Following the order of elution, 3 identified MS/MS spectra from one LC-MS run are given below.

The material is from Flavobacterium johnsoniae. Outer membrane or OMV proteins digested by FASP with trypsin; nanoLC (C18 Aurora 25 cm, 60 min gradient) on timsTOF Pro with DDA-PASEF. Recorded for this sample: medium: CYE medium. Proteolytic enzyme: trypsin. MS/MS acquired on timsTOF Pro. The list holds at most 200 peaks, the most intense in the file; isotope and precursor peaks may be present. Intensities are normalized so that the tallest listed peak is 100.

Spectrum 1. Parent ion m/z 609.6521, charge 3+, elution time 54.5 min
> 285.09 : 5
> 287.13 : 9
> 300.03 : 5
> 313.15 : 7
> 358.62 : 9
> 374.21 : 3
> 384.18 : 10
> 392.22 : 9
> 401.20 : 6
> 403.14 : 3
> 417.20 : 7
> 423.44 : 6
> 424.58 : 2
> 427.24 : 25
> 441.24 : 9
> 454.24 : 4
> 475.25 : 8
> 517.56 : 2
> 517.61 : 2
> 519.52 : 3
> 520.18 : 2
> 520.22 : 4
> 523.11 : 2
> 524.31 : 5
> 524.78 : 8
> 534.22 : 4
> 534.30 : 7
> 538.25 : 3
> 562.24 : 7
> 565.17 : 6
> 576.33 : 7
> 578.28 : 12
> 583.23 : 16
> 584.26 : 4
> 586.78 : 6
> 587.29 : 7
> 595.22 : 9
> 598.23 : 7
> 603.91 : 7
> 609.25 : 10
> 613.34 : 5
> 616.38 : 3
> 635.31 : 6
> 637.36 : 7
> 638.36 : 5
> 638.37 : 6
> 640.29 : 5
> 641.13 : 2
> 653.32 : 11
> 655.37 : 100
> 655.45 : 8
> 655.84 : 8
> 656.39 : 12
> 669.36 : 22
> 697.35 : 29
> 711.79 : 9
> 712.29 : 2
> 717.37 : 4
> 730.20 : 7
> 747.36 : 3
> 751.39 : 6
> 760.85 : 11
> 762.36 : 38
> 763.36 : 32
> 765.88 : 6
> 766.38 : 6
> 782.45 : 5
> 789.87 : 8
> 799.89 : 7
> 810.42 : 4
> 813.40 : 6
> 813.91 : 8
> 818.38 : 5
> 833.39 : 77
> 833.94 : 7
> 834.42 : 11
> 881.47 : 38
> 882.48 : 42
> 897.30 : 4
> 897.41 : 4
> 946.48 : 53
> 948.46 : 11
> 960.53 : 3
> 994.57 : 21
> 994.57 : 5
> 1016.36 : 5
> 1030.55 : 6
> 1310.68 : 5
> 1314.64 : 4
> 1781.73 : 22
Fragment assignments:
762.36 → y6
833.39 → y7
417.20 → y7^2+
946.48 → y8
538.25 → y9^2+
586.78 → y10^2+
655.37 → b6
881.47 → b8
441.24 → b8^2+
994.57 → b9
578.28 → y10-NH3^2+
635.31 → y11-NH3^2+
813.40 → y14-NH3^2+
524.31 → b5-NH3
637.36 → b6-H2O
524.78 → b10-NH3^2+
763.36 → y6 13C
882.48 → b8 13C
Likeliest peptide: ALIKDNPELADELEEK (90%)
Precursor mass error: +1.9 ppm; Intensity explained: 48%; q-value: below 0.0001; Protein match: Protein RecA (recA, A5FLA2); Organism: Flavobacterium johnsoniae; Order taken from the database: A1-N6, D11-K16

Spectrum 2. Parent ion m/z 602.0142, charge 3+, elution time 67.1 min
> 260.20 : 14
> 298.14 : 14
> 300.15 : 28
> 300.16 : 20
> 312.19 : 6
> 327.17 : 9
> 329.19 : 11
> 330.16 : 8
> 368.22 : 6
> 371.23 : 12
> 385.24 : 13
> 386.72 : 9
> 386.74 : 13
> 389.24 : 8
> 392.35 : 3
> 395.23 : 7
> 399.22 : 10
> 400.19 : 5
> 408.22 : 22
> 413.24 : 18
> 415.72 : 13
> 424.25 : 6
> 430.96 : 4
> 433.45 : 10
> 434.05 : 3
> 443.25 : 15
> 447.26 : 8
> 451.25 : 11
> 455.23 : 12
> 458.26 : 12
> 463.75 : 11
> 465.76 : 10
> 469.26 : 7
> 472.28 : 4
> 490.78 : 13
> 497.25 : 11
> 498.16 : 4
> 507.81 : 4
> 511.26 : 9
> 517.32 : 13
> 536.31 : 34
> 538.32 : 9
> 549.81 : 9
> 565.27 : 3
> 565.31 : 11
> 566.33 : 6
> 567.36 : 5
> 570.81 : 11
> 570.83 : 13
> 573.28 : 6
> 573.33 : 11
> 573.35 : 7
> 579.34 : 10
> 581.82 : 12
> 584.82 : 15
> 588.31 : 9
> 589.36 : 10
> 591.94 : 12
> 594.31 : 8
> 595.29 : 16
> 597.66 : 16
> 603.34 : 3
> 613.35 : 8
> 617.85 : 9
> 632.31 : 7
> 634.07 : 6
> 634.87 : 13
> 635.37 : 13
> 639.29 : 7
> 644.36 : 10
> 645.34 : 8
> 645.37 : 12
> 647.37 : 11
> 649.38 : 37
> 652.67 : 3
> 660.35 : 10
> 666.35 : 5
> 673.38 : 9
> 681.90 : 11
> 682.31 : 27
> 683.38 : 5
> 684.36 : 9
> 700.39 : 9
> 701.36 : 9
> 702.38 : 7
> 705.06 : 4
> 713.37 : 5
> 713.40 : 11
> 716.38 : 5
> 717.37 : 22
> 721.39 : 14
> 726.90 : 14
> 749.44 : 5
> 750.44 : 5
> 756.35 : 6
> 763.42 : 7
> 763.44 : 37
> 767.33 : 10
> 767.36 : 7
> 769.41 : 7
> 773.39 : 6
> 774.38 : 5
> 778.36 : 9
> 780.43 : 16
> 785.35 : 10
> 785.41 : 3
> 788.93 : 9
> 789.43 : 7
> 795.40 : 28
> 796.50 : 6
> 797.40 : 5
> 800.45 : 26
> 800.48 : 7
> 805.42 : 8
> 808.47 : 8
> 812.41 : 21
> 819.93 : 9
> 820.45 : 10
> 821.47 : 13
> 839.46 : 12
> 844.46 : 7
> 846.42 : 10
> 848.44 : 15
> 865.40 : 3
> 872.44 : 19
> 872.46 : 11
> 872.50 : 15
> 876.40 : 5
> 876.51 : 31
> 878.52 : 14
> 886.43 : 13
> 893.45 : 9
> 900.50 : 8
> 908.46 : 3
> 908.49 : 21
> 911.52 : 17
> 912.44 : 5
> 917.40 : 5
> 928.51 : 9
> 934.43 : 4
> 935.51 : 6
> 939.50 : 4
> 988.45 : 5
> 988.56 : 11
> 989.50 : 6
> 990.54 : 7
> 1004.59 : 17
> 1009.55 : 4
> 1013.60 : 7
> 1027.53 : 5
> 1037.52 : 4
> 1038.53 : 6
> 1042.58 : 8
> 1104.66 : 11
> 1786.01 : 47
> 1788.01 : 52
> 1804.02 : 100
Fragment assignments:
260.20 → y2
389.24 → y3
536.31 → y4
649.38 → y5
763.44 → y6
876.51 → y7
1004.59 → y8
788.93 → y13^2+
800.45 → b7
928.51 → b8
634.87 → b11^2+
371.23 → y3-H2O
780.43 → y13-NH3^2+
312.19 → b3-NH3
683.38 → b6-H2O
684.36 → b6-NH3
820.45 → b14-H2O^2+
1804.02 → p
635.37 → b11^2+ 13C
789.43 → y13^2+ 13C
Likeliest peptide: KVTDKEVQINIFEIK (99%)
Precursor mass error: +3.6 ppm; Intensity explained: 23%; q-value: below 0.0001; Protein match: Small ribosomal subunit protein uS3 (rpsC, A5FMZ4); Organism: Flavobacterium johnsoniae; Order taken from the database: K1-V2, T3-V7, I14-K15

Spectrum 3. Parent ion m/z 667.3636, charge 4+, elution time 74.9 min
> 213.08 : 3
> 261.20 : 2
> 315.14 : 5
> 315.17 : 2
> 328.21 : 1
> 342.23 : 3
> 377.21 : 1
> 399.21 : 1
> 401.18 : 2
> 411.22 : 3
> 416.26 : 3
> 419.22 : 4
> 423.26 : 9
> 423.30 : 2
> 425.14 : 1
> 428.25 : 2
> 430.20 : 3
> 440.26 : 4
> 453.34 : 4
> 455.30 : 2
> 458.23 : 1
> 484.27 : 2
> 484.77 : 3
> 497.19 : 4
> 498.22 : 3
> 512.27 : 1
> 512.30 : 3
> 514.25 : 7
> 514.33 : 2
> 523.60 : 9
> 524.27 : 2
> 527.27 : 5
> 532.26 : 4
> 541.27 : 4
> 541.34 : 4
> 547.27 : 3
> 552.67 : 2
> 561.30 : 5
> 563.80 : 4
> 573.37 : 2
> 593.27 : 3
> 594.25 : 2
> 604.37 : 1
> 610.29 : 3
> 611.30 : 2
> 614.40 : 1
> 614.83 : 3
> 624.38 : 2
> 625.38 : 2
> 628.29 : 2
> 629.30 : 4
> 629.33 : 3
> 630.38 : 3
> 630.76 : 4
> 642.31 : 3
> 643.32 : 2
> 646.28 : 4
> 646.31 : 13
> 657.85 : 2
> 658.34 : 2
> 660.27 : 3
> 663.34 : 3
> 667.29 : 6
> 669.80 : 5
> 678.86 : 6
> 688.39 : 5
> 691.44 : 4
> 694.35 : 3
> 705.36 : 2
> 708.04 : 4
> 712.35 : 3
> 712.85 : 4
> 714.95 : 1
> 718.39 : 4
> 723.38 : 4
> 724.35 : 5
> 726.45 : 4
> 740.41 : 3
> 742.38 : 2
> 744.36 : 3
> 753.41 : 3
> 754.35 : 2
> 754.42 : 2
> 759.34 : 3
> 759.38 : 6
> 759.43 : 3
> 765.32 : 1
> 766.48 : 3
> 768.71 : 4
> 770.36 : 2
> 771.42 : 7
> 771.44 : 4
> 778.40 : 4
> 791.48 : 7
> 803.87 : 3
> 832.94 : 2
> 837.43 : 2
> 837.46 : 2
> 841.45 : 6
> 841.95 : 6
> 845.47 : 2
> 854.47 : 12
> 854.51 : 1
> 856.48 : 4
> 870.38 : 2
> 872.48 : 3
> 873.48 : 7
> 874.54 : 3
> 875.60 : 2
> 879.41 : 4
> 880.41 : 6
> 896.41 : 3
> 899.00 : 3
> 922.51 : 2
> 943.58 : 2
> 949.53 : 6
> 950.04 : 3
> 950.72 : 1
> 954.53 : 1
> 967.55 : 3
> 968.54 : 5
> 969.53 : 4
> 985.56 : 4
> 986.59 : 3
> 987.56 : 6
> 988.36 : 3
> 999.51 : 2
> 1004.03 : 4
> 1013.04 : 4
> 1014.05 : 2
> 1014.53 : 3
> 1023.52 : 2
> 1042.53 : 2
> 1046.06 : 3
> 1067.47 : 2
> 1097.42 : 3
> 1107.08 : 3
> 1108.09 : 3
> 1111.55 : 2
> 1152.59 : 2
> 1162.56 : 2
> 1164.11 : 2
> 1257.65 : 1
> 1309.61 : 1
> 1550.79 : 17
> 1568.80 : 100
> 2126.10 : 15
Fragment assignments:
423.26 → y3
1042.53 → y8
1257.65 → y10
629.33 → y10^2+
678.86 → y11^2+
1568.80 → y13
523.60 → y13^3+
841.45 → y14^2+
561.30 → y14^3+
1013.04 → y17^2+
2126.10 → y18
1107.08 → y19^2+
1164.11 → y20^2+
541.34 → b5
771.42 → b7
872.48 → b8
985.56 → b9
1152.59 → y9-H2O
1550.79 → y13-H2O
832.94 → y14-NH3^2+
1004.03 → y17-H2O^2+
624.38 → b6-H2O
753.41 → b7-H2O
854.47 → b8-H2O
967.55 → b9-H2O
968.54 → b9-NH3
315.17 → int(LNS)
428.25 → int(LLNS)
642.31 → int(PDVSKD)
643.32 → int(PDVSKD) 13C
754.42 → b7-H2O 13C
841.95 → y14^2+ 13C
Likeliest peptide: LLLNSTETIIPDVSKDDFNKYLK (99%)
Precursor mass error: +1.4 ppm; Intensity explained: 41%; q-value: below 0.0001; Order taken from the database: P11-D12, S14-K15, D16-K20, Y21-K23